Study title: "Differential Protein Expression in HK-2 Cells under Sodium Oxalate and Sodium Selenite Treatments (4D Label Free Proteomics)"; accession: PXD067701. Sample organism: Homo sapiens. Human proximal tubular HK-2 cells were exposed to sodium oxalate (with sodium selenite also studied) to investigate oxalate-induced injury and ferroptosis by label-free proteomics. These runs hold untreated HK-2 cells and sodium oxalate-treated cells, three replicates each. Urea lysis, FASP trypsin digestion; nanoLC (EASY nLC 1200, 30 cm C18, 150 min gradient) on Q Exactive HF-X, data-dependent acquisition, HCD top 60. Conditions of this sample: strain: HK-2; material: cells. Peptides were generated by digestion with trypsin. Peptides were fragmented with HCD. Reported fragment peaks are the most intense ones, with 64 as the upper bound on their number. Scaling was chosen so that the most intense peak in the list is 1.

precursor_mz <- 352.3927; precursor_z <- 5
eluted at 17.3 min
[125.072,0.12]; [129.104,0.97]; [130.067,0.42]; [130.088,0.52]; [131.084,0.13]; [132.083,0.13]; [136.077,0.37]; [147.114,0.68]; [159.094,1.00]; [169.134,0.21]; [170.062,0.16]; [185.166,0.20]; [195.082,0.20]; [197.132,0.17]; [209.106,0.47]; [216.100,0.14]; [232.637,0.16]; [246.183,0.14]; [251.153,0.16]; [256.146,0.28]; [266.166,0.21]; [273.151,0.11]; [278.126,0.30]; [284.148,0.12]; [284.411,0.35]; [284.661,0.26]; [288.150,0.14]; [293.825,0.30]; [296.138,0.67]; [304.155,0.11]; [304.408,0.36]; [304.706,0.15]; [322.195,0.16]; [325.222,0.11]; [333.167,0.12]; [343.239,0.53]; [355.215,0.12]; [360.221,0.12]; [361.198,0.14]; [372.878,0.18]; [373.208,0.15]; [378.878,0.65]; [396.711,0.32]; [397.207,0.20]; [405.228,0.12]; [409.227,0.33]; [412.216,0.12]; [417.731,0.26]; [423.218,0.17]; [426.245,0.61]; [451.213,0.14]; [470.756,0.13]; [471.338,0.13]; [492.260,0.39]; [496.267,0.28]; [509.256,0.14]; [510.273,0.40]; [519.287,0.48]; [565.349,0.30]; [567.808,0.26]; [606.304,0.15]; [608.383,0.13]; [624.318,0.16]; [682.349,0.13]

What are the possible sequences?
SAHLTNPWNEHKPVK
Certainty: confident

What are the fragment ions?
147.11  y1
246.18  y2
343.24  y3
471.34  y4
304.71  y5^2
426.25  y7^2
519.29  y8^2
567.81  y9^2
378.88  y9^3
296.14  b3
409.23  b4
510.27  b5
624.32  b6
129.10  y1-H2O
130.09  y1-NH3
360.22  y6-H2O^2
417.73  y7-NH3^2
278.13  b3-H2O
492.26  b5-H2O
606.30  b6-H2O
131.08  a2
169.13  int PV-CO
197.13  int PV
209.11  int AH
216.10  int TN
251.15  int HL
266.17  int HK
509.26  int NEHK
159.09  imm. W

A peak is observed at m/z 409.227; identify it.
It is b4 at m/z 409.227: the first 4 residues (SAHL), charge 1+.

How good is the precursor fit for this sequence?
Calculated m/z 352.3875 implies an error of +14.9 ppm.

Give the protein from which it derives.
YTH domain-containing protein 1 (YTHDC1, Q96MU7), residues 458 to 472.